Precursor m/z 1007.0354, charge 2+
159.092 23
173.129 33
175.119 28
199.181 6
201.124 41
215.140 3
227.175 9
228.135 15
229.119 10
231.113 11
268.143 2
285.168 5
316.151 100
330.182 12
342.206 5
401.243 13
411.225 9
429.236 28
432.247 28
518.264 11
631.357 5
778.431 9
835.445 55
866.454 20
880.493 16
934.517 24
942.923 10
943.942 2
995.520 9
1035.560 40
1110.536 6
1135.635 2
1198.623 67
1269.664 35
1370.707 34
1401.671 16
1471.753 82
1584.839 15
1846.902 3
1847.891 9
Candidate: SIDLITTAYTVGFIQQSR
Reliability: 99%
Runners-up: none in contention
Mods: none | Chemical formula: C90H145N23O29 | Error: -0.8 ppm | Explained intensity: 77% | Bond coverage: 14 of 17 | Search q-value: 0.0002 | Neutral mass: 2012.056 Da
Fragment annotation: 173.129 [a2+]; 175.119 [y1+]; 199.181 [LI-CO internal]; 201.124 [b2+]; 215.140 [IT internal]; 227.175 [LI internal]; 229.119 [ID internal]; 316.151 [b3+]; 401.243 [a4+]; 411.225 [b4-H2O+]; 429.236 [b4+]; 518.264 [y4+]; 631.357 [y5+]; 778.431 [y6+]; 835.445 [y7+]; 934.517 [y8+]; 1035.560 [y9+]; 1198.623 [y10+]; 1269.664 [y11+]; 1370.707 [y12+]; 1471.753 [y13+]; 1584.839 [y14+]

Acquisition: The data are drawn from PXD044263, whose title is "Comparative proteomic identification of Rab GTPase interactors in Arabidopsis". organism=Arabidopsis thaliana. Sample conditions: strain: Col-0; material: roots; treatment: naphthyl acetic acid; dose: 5 µM; time: 3 days after treatment (17 days growth); medium: 0.3x Murashige and Skoog, 1% sucrose, liquid; extract: anti-GFP co-immunoprecipitation of crosslinked microsomes. The digesting enzyme was trypsin. Instrument for these spectra: Q Exactive.